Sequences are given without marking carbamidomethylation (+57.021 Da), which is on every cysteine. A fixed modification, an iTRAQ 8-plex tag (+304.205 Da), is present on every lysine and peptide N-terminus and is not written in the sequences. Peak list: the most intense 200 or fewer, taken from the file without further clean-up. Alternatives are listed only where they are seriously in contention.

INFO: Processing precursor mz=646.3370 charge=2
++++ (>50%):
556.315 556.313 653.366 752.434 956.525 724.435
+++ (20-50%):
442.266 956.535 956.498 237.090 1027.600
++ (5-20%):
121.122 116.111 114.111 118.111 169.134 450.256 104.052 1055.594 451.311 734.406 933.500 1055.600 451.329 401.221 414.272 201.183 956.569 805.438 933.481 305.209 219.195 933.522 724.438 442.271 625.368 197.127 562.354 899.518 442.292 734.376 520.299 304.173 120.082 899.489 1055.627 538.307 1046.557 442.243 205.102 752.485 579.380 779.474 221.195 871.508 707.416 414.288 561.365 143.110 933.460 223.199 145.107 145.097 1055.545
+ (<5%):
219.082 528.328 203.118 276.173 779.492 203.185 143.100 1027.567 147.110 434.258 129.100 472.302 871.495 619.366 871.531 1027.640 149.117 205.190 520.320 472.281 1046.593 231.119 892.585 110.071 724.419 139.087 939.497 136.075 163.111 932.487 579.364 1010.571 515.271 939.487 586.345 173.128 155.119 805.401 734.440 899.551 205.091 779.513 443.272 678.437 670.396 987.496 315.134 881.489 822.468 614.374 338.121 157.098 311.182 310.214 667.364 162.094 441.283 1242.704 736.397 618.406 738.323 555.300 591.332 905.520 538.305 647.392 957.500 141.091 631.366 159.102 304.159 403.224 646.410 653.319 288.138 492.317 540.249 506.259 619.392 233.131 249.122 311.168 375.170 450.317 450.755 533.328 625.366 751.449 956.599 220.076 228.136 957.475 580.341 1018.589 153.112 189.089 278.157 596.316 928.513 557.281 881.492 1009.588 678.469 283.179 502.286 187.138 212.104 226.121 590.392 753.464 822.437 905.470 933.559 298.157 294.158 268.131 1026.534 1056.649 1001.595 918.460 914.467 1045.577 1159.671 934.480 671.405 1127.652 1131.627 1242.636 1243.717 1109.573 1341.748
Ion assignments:
M immonium	104.052
H immonium	110.071
reporter ion	114.111
reporter ion	116.111
reporter ion	118.111
reporter ion	121.122
y2-H2O	219.082
y2	237.090
int GVM	288.138
y4-H2O	375.170
int PVFG	401.221
a1	414.272
b1	442.271
b1 isotope	443.272
b5++	450.256
b5++ isotope	450.755
b2-H2O	538.307
y5	540.249
b2	556.315
a3	625.368
b3	653.366
a4	724.438
b4	752.434
b5-H2O	881.492
b6-NH3	939.497
b6	956.525
a7	1027.600
b7	1055.594
Interpretation: HNPVFGVMS (99%)
Theoretical neutral mass: 1290.6697 Da
Precursor mass error: -8.0 ppm
Explained intensity: 38%
Bond coverage: 7 of 8
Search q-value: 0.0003
Stretches of unproven order: M8-S9

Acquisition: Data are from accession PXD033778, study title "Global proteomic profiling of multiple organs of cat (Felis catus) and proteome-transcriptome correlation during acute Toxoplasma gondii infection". Origin (species): Felis catus. Cats were orally infected with Toxoplasma gondii PRU cysts or given PBS, and six organs were harvested on day 7 post-infection. iTRAQ 8-plex proteomics compared infected and control cats in each organ. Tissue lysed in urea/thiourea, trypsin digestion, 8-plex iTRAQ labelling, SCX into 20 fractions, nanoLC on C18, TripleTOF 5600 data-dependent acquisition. Sample details: time: 7 days post-infection. Proteins were cut into peptides with trypsin. Note that the instrument was TripleTOF 5600.